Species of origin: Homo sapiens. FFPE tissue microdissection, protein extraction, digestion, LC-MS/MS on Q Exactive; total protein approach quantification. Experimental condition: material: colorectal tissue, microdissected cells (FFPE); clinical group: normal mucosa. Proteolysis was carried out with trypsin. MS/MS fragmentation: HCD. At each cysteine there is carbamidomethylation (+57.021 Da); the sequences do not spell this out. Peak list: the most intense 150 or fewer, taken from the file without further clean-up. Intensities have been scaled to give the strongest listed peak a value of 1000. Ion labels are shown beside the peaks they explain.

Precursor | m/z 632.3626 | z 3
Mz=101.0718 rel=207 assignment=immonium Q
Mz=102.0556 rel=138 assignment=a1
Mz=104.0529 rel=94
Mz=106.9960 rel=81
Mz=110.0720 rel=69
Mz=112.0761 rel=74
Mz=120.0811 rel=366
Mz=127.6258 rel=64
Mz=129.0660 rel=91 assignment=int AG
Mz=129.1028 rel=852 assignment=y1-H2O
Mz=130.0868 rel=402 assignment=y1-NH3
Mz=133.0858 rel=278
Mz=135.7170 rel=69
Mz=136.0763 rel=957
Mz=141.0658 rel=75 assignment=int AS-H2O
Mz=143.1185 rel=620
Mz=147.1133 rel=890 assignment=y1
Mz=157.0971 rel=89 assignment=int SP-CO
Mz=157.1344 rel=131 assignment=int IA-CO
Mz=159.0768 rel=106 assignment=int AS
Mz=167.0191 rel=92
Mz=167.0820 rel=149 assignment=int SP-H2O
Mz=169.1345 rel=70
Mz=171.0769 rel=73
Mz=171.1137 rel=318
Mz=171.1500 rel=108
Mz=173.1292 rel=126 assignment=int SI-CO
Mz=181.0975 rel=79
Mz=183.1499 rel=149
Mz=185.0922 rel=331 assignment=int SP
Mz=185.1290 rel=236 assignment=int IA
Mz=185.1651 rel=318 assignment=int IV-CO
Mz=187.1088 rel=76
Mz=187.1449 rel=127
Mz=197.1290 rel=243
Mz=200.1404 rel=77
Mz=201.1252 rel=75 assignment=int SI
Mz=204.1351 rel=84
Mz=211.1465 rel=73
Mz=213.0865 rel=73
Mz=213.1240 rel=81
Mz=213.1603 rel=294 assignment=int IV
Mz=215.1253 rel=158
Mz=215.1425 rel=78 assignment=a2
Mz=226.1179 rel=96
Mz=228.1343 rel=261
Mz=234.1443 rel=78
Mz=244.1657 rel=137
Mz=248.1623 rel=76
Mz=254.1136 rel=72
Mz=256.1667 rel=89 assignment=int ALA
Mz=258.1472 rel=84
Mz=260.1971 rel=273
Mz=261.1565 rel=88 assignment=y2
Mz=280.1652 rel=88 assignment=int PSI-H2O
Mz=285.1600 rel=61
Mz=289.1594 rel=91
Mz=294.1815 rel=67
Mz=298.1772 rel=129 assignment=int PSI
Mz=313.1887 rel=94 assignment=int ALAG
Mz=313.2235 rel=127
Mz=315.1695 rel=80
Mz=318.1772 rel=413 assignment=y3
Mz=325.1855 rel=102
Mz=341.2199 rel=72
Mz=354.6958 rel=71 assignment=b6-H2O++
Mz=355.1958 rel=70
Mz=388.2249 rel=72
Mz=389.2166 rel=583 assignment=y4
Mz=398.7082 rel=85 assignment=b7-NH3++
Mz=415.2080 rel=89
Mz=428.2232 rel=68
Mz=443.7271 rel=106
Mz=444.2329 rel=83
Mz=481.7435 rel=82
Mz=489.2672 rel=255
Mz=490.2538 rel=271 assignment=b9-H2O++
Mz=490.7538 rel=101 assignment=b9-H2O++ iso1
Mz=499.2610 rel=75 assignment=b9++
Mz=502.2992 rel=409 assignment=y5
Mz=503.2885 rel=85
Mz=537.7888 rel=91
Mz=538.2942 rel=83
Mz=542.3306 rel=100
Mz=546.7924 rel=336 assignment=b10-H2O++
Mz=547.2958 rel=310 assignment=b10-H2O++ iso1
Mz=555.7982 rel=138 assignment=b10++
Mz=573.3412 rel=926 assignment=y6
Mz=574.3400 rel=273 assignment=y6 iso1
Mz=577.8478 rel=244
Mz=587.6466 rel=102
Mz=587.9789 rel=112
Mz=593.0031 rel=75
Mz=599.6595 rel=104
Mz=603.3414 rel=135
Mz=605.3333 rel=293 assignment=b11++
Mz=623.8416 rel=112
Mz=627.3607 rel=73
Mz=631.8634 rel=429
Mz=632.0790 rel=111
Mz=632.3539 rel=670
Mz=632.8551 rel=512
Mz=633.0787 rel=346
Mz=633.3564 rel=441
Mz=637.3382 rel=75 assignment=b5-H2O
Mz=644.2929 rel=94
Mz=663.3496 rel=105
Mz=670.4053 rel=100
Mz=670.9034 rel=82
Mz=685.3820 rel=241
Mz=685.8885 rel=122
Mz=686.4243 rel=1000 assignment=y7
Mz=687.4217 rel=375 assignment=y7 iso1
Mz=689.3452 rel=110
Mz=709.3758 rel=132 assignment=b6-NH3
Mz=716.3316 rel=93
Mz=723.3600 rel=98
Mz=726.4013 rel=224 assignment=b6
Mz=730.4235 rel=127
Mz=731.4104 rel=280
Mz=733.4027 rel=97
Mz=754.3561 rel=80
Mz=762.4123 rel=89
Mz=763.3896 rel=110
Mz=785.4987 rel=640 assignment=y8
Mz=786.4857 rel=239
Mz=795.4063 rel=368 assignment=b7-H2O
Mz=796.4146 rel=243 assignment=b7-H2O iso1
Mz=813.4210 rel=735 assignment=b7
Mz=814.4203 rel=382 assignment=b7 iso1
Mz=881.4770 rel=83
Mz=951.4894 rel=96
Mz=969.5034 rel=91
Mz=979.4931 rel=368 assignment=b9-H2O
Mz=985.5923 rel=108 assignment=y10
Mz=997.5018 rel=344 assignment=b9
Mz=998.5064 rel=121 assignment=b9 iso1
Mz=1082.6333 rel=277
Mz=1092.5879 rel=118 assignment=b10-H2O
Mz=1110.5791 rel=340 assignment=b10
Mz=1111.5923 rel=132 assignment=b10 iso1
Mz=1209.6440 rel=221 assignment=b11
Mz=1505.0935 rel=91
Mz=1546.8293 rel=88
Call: ELQRQASPSIVIALAGNK
How sure: 99%
Not ruled out: none
Molecular formula: C82H143N25O26
Theoretical neutral mass: 1894.0636 Da
Precursor mass error: +1.2 ppm
Source protein: Ras-related protein Rab-5B (RAB5B, P61020)
Location: 117-134